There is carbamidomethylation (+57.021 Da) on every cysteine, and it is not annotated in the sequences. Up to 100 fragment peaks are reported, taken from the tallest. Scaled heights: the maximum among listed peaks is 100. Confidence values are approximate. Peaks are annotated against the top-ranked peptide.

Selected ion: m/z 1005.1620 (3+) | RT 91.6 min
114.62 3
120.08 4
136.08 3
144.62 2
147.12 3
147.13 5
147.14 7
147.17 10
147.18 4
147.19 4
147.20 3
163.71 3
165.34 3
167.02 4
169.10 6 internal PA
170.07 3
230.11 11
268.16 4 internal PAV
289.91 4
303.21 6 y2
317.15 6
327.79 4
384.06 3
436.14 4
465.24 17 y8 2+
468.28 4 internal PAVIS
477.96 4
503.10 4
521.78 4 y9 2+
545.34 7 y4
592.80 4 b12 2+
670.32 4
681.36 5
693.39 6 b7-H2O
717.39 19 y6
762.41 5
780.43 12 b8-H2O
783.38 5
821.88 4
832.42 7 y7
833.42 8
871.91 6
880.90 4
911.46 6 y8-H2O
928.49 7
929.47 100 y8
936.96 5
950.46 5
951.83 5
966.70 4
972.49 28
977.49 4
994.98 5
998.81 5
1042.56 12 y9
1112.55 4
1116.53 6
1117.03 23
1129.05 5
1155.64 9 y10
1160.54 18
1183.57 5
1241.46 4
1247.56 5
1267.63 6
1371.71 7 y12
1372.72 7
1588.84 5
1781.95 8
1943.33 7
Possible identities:
  DPAVISKSPSMAQDSGASELLPN(deam)GDLEKR (fairly confident)
Modifications: deamidation on N23; Explained intensity: 43%; Backbone bonds with an ion: 9 of 28; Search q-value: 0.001; Source protein: DNA (cytosine-5)-methyltransferase 3A (DNMT3A, Q9Y6K1); Location: 68-96; Protein's organism: Homo sapiens; Neutral mass: 3012.464 Da; Residues the ladder does not order: D1-A12, Q13-A17, S18-E19, G24-D25, L26-E27, K28-R29

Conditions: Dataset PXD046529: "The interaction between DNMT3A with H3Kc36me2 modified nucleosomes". Taxon: Homo sapiens. Conditions of this sample: material: recombinant DNMT3A1 (1-427) in complex with H3Kc36me2 nucleosomes; treatment: EDC/sulfo-NHS cross-linking; extract: gel bands above DNMT3A1 1-427, tryptic digest. enzyme=trypsin. The measurements were made on Orbitrap Fusion Lumos.